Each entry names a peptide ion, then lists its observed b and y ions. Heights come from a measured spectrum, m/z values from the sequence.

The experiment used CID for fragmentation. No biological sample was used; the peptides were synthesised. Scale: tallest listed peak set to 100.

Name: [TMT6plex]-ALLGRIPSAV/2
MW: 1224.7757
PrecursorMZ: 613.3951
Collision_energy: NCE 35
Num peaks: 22
189.123 3 y2+
276.155 2 y3+
301.207 48 b1+
370.753 100 b5++
373.208 44 y4+
406.753 1 y8++
414.291 55 b2+
427.295 29 b6++
475.821 7 b7++
486.292 14 y5+
519.337 47 b8++
527.375 51 b3+
554.856 100 b9++
584.397 20 b4+
642.393 3 y6+
699.415 56 y7+
740.498 18 b5+
812.499 62 y8+
853.582 16 b6+
925.583 69 y9+
1037.667 3 b8+
1108.704 3 b9+

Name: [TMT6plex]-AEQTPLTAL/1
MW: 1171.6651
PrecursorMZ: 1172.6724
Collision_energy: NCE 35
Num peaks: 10
430.250 26 b2+
514.324 6 y5+
558.308 43 b3+
615.371 26 y6+
659.356 100 b4+
756.409 2 b5+
869.493 24 b6+
872.472 2 y8+
970.541 25 b7+
1041.578 19 b8+

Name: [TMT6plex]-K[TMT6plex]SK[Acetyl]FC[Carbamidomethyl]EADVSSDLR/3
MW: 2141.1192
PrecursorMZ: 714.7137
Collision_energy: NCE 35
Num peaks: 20
288.203 27 y2+
289.151 7 y5++
422.786 4 b3++
496.238 3 y9++
576.253 4 y10++
577.294 3 y5+
587.428 2 b1+
640.857 8 b6++
676.362 14 y6+
733.889 44 b8++
734.840 15 y12++
783.424 12 b9++
791.389 2 y7+
826.940 5 b10++
844.566 1 b3+
862.427 3 y8+
927.969 100 b12++
984.511 2 b13++
991.469 2 y9+
1151.500 1 y10+

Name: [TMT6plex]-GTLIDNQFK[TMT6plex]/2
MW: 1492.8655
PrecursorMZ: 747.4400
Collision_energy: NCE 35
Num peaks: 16
287.192 5 b1+
376.276 17 y1+
388.239 12 b2+
501.323 24 b3+
523.344 19 y2+
614.407 20 b4+
651.403 7 y3+
729.434 100 b5+
765.446 84 y4+
843.477 8 b6+
880.473 30 y5+
971.536 13 b7+
993.557 17 y6+
1106.641 10 y7+
1118.604 10 b8+
1207.688 4 y8+

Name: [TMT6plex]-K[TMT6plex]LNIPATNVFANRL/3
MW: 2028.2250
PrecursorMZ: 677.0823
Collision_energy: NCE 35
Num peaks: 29
294.218 6 b1++
350.760 6 b2++
402.246 2 y3+
407.781 100 b3++
464.323 36 b4++
473.283 6 y4+
512.850 5 b5++
548.368 9 b6++
551.804 4 y10++
587.428 4 b1+
598.892 6 b7++
608.346 2 y11++
620.352 21 y5+
655.913 16 b8++
665.367 3 y12++
700.512 2 b2+
705.448 13 b9++
719.420 6 y6+
778.982 4 b10++
814.555 17 b3+
833.463 9 y7+
871.522 5 b12++
927.639 20 b4+
934.510 11 y8+
1005.548 6 y9+
1102.600 53 y10+
1215.684 2 y11+
1329.727 2 y12+
1442.811 1 y13+

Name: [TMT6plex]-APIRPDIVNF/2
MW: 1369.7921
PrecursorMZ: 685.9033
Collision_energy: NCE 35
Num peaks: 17
280.129 4 y2+
301.207 18 b1+
379.198 1 y3+
398.260 1 b2+
440.266 100 b6++
496.808 19 b7++
511.344 5 b3+
546.342 20 b8++
603.364 34 b9++
667.445 7 b4+
704.361 3 y6+
860.462 2 y7+
879.525 6 b6+
992.609 5 b7+
1070.599 50 y9+
1091.677 10 b8+
1205.720 1 b9+

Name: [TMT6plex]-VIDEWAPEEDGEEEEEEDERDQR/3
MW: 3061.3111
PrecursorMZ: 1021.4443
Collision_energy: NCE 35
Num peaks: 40
303.178 13 y2+
329.239 3 b1+
352.178 4 y5++
409.691 1 y6++
418.204 2 y3+
442.323 3 b2+
474.212 2 y7++
538.734 2 y8++
557.350 22 b3+
574.306 2 y4+
603.255 3 y9++
667.776 3 y10++
686.392 12 b4+
703.348 7 y5+
732.298 6 y11++
818.375 2 y6+
825.330 57 y13++
872.472 15 b5+
882.843 7 y14++
943.509 31 b6+
947.418 7 y7+
1060.412 10 y17++
1076.460 1 y8+
1095.931 6 y18++
1169.604 5 b8+
1188.970 6 y19++
1253.492 18 y20++
1298.647 4 b9+
1311.005 2 y21++
1323.064 4 b20++
1367.547 10 y22++
1380.578 100 b21++
1413.674 23 b10+
1444.607 4 b22++
1463.588 1 y11+
1470.695 1 b11+
1599.738 2 b12+
1649.652 2 y13+
1728.780 1 b13+
1986.865 1 b15+

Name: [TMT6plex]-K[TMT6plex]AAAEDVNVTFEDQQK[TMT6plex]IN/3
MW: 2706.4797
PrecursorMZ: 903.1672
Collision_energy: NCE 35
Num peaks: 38
365.255 1 b3++
400.773 1 b4++
465.295 4 b5++
522.808 23 b6++
572.342 10 b7++
587.428 3 b1+
603.403 8 y3+
625.833 1 y8++
629.364 27 b8++
658.465 2 b2+
676.356 1 y9++
678.898 28 b9++
729.502 30 b3+
731.461 7 y4+
782.912 1 y11++
800.539 2 b4+
802.956 11 b11++
832.446 2 y12++
859.520 100 y5+
867.477 29 b12++
924.991 22 b13++
929.582 2 b5+
974.547 11 y6+
989.020 14 b14++
990.000 4 y15++
1044.609 6 b6+
1053.049 17 b15++
1103.589 12 y7+
1143.677 5 b7+
1231.678 3 b16++
1250.658 9 y8+
1257.720 4 b8+
1351.706 12 y9+
1356.789 5 b9+
1450.774 1 y10+
1457.836 2 b10+
1564.817 1 y11+
1663.885 1 y12+

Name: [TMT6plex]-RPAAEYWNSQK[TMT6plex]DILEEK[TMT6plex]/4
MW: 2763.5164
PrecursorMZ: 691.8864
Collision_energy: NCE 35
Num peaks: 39
313.203 2 b4++
376.276 6 y1+
377.724 12 b5++
386.271 1 b1+
444.943 3 y7+++
459.256 6 b6++
505.318 11 y2+
552.295 8 b7++
597.330 9 b11+++
609.317 14 b8++
616.680 4 y11+++
625.398 1 b4+
634.361 18 y3+
635.672 100 b12+++
652.833 8 b9++
666.911 9 y7++
671.035 2 y12+++
673.367 17 b13+++
711.062 5 b14+++
716.862 4 b10++
730.940 5 y8++
737.728 3 y14+++
747.445 17 y4+
754.441 19 b5+
774.456 15 y9++
797.090 9 b16+++
831.477 17 y10++
860.529 12 y5+
895.491 2 b11++
917.504 6 b6+
924.517 8 y11++
953.005 10 b12++
975.556 4 y6+
1006.049 7 y12++
1009.547 5 b13++
1103.583 2 b7+
1130.610 2 b15++
1190.133 2 y16++
1217.626 1 b8+

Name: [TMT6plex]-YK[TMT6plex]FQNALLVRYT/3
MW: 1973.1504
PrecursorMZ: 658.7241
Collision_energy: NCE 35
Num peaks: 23
375.749 14 b2++
393.234 6 b1+
439.230 6 y3+
449.284 18 b3++
513.313 34 b4++
538.298 11 y4+
539.306 3 y9++
570.334 97 b5++
605.853 100 b6++
651.382 12 y5+
662.395 43 b7++
718.937 49 b8++
750.491 3 b2+
764.466 25 y6+
768.471 37 b9++
791.469 28 y11++
835.504 32 y7+
846.522 2 b10++
897.560 3 b3+
949.547 18 y8+
1025.618 2 b4+
1077.605 6 y9+
1224.674 6 y10+

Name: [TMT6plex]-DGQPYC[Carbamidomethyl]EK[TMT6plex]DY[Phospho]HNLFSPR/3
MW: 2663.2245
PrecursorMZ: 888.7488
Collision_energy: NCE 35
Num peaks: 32
272.172 5 y2+
345.197 21 b1+
359.204 10 y3+
402.219 4 b2+
506.272 9 y4+
530.277 34 b3+
557.247 1 y8++
619.356 10 y5+
627.330 3 b4+
718.866 10 b8++
733.399 10 y6+
776.379 100 b9++
790.393 9 b5+
793.390 21 y10++
857.911 38 y11++
870.458 50 y7+
897.894 3 b10++
937.927 5 y12++
950.424 5 b6+
966.424 11 b11++
1019.458 14 y13++
1023.445 12 b12++
1067.985 33 y14++
1079.467 15 b7+
1113.488 43 y8+
1132.014 3 y15++
1153.521 15 b14++
1160.525 48 y16++
1197.037 11 b15++
1228.515 8 y9+
1245.564 15 b16++
1551.751 3 b9+

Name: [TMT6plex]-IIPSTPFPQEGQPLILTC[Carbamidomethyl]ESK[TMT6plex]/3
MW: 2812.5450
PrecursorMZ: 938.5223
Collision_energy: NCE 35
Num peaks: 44
296.679 2 y3++
343.254 17 b1+
376.276 44 y1+
376.694 8 y4++
427.218 5 y5++
456.338 61 b2+
463.308 20 y2+
483.760 1 y6++
540.302 30 y7++
553.391 2 b3+
592.350 22 y3+
640.423 9 b4+
645.370 71 y9++
709.400 4 y10++
737.910 14 y11++
741.471 44 b5+
752.381 46 y4+
802.432 24 y12++
838.524 8 b6+
853.429 88 y5+
914.987 62 y14++
966.513 73 y6+
985.592 100 b7+
988.522 4 y15++
1037.048 18 y16++
1079.597 17 y7+
1082.645 3 b8+
1087.572 6 y17++
1131.088 2 y18++
1179.614 20 y19++
1192.681 8 y8+
1210.703 14 b9+
1236.156 9 y20++
1289.734 75 y9+
1339.746 8 b10+
1396.767 7 b11+
1417.792 5 y10+
1474.814 7 y11+
1524.826 66 b12+
1603.856 1 y12+
1734.963 3 b14+
1828.968 1 y14+
1848.047 5 b15+
1961.131 2 b16+